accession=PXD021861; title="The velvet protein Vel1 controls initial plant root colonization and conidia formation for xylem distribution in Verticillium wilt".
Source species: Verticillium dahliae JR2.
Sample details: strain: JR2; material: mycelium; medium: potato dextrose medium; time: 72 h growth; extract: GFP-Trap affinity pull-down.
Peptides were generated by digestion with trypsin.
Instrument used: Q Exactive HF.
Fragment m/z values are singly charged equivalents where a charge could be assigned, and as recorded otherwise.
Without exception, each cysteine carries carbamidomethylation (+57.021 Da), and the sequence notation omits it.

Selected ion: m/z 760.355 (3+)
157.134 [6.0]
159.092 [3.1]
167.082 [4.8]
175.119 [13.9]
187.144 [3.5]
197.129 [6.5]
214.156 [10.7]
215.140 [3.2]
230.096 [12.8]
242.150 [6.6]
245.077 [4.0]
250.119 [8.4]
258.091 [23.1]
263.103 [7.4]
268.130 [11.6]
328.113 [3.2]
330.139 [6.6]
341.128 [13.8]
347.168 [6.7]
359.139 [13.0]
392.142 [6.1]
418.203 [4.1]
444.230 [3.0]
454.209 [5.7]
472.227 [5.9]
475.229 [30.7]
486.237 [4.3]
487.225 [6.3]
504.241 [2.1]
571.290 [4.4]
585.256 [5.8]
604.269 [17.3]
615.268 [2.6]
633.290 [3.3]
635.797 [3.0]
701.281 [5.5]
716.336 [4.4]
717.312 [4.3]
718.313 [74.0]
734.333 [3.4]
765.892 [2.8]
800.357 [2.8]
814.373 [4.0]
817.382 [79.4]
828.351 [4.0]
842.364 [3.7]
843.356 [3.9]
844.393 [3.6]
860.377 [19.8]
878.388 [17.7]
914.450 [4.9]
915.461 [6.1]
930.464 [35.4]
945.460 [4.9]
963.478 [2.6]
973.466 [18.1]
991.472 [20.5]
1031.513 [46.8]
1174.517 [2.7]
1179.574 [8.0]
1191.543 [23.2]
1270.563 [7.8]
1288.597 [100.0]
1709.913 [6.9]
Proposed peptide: QIFDETSGLPCTLVNEGAGDR
How sure: firm
Lower-ranked matches: -
Modified residues: only the fixed ones
Monoisotopic mass: 2278.0536 Da
Explained intensity: 83%
Cleavages seen: 16 of 20
From protein: 6-phosphogluconolactonase (BJF96_g4411, A0A2J8CYH1)
Residues: 219-239
Protein's organism: Verticillium dahliae
Order taken from the database: Q1-I2, F3-D4, S7-G8, G19-D20
Peak labels: 175.12: y1+, 187.14: int(TL-CO), 197.13: int(TL-H2O), 214.16: a2+, 215.14: int(TL), 230.10: int(PC-CO), 242.15: b2+, 245.08: int(DE), 258.09: int(PC), 263.10: int(FD), 330.14: y3-NH3+, 341.13: int(PCT-H2O), 347.17: y3+, 359.14: int(PCT), 418.20: y4+, 475.23: y5+, 486.24: b4-H2O+, 504.24: b4+, 571.29: int(PCTLV), 604.27: y6+, 633.29: b5+, 635.80: y12-H2O++, 701.28: y7-NH3+, 717.31: b6-NH3+, 718.31: y7+, 734.33: b6+, 800.36: y8-NH3+, 817.38: y8+, 860.38: b8-H2O+, 878.39: b8+, 930.46: y9+, 963.48: a9+, 973.47: b9-H2O+, 991.47: b9+, 1031.51: y10+, 1174.52: y11-NH3+, 1191.54: y11+, 1288.60: y12+